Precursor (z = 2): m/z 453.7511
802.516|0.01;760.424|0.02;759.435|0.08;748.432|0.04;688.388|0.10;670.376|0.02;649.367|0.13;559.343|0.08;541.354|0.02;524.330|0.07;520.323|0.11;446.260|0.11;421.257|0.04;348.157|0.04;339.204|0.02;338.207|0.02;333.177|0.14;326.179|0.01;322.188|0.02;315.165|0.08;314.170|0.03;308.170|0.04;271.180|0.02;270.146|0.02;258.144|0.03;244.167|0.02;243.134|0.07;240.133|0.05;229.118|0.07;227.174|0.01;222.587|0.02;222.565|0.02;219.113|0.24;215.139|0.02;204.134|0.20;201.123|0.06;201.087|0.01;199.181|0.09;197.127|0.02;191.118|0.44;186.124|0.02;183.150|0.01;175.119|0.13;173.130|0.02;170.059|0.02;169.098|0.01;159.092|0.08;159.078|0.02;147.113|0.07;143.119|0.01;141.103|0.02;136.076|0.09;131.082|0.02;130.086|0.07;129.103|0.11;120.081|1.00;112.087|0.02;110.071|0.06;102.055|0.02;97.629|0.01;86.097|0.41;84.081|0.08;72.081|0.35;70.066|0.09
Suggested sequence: FAELLE(cam)K
Confidence in the match: 70%
Neutral mass: 905.488 Da
Peak identities:
84.08,imm. K-NH3
86.10,imm. L/I
102.06,imm. E
120.08,imm. F
129.10,y1-H2O+
130.09,y1-NH3+
147.11,y1+
191.12,a2+
199.18,int(LL-CO)
201.09,int(AE)
215.14,int(EL-CO)
219.11,b2+
227.17,int(LL)
243.13,int(EL)
314.17,int(AEL)
315.17,y2-H2O+
333.18,y2+
348.16,b3+
446.26,y3+
559.34,y4+
670.38,y5-H2O+
688.39,y5+

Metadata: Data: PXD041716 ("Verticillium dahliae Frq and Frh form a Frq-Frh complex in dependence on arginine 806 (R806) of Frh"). Sample species: Verticillium dahliae JR2. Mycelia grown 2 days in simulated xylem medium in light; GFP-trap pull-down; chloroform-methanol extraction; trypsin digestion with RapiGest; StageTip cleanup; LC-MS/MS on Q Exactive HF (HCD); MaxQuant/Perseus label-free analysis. Sample details: strain: JR2; material: mycelium; medium: simulated xylem medium; time: 2 days; extract: GFP pull-down eluate. For digestion, trypsin was used. Data acquired on Q Exactive HF. Processing: isotope clusters collapsed and converted to charge 1; other peaks left as measured.